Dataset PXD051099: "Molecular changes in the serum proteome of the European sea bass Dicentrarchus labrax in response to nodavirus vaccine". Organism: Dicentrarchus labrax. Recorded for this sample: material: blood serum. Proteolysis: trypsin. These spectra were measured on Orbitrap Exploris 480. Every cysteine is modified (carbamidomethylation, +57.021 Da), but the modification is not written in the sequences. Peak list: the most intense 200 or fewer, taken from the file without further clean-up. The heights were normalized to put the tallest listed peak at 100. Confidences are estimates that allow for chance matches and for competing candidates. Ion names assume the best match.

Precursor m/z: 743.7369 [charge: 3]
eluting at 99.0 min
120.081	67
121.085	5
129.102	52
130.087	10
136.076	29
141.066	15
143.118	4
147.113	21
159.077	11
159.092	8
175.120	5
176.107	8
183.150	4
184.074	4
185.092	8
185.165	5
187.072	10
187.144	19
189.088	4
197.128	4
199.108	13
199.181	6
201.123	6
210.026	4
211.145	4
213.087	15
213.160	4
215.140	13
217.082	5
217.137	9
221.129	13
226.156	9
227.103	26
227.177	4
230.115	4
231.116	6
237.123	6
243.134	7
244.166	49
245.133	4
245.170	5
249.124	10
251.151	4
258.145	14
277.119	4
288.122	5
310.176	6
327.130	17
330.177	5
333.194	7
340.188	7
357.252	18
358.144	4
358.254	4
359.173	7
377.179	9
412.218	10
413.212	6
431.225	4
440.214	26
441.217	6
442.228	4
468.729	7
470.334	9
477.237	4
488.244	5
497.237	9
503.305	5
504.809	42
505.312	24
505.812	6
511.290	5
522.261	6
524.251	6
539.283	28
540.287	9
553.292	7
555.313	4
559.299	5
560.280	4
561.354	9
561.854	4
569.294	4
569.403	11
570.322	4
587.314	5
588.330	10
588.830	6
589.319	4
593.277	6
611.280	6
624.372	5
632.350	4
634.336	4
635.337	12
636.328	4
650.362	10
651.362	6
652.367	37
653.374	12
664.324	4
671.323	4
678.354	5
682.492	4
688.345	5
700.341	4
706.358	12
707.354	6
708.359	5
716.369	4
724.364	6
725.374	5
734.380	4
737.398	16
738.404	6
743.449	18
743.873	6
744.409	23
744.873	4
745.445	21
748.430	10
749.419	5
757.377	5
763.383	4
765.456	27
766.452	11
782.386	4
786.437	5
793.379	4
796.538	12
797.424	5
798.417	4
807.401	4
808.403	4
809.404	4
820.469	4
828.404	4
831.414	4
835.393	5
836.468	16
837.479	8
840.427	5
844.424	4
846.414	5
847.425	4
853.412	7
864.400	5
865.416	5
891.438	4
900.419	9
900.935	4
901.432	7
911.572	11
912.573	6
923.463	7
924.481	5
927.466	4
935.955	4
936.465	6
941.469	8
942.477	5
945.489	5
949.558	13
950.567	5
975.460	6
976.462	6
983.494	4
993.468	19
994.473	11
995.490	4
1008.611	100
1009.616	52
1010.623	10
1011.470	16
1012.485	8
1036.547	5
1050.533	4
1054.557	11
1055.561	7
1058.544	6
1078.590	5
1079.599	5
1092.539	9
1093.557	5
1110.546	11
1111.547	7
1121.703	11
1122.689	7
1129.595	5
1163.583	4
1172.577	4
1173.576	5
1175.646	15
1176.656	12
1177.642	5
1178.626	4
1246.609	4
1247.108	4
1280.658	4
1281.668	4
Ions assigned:
147.11 y1
333.19 y2
503.31 y4
650.36 y5
737.40 y6
836.47 y7
949.56 y8
1078.59 y9
1175.65 y10
588.33 y10^2
258.15 b3
840.43 b8
941.47 b9
1054.56 b10
1280.66 b12
129.10 y1-18
130.09 y1-17
330.18 b7-18^2
923.46 b9-18
1036.55 b10-18
340.19 LPE internal
120.08 immonium F
136.08 immonium Y
159.09 immonium W
121.09 immonium F iso1
588.83 y10^2 iso1
651.36 y5 iso1
738.40 y6 iso1
942.48 b9 iso1
950.57 y8 iso1
1055.56 b10 iso1
1079.60 y9 iso1
1176.66 y10 iso1
1281.67 b12 iso1
Hits:
1) SGIFSGKYTLPEIVSFGLWK, probability 99%
Modified residues: none; Molecular formula: C108H161N23O28; Intensity explained: 22%; Bonds covered: 12 of 19; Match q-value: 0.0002; Protein match: Complement C3 (LOC127354389, A0A8C4HN87); Residues the ladder does not order: S1-I3, F4-Y8, G17-L18